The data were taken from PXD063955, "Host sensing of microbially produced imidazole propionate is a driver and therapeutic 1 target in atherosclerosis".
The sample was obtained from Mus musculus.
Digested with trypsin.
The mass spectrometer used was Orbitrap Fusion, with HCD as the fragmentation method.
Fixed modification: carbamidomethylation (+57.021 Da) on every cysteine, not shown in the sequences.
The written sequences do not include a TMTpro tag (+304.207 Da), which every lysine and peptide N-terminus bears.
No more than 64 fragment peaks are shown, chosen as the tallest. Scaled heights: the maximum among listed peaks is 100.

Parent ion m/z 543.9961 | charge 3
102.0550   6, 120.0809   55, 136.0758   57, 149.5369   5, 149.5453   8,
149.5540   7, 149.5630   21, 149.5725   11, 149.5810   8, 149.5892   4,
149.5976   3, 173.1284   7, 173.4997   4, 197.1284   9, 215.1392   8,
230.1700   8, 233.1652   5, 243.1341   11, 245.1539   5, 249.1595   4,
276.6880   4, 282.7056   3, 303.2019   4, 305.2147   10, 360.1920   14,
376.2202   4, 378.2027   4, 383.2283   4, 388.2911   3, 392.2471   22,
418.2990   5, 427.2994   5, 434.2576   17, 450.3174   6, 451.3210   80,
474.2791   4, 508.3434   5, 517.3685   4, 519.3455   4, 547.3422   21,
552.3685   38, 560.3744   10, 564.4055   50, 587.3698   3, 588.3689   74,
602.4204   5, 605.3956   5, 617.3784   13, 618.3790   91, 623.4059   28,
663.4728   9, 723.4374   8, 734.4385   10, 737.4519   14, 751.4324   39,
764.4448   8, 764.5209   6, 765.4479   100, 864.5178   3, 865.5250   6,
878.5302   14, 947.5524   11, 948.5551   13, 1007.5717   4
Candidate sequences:
- ELAFLEATK (near certain)
PTMs: only the fixed ones | Molecular formula: C63[13C]14H126N12[15N]4O21 | Theoretical neutral mass: 1628.9635 Da | Matched intensity: 51% | Bonds covered: 8 of 8 | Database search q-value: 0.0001 | Measured neutral mass: 1628.966 Da
Assignments:
- 765.4479: b4
- 618.3790: b3
- 451.3210: y1
- 120.0809: F immonium
- 552.3685: y2
- 623.4059: y3
- 547.3422: b2
- 434.2576: b1
- 737.4519: a4
- 878.5302: b5
- 243.1341: internal LE
- 734.4385: y4-H2O
- 305.2147: whole tag
- 215.1392: internal LE-CO
- 102.0550: E immonium
- 865.5250: y5
- 605.3956: y3-H2O
- 1007.5717: b6
- 276.6880: y2(2+)
- 303.2019: y3-H2O(2+)
- 519.3455: a2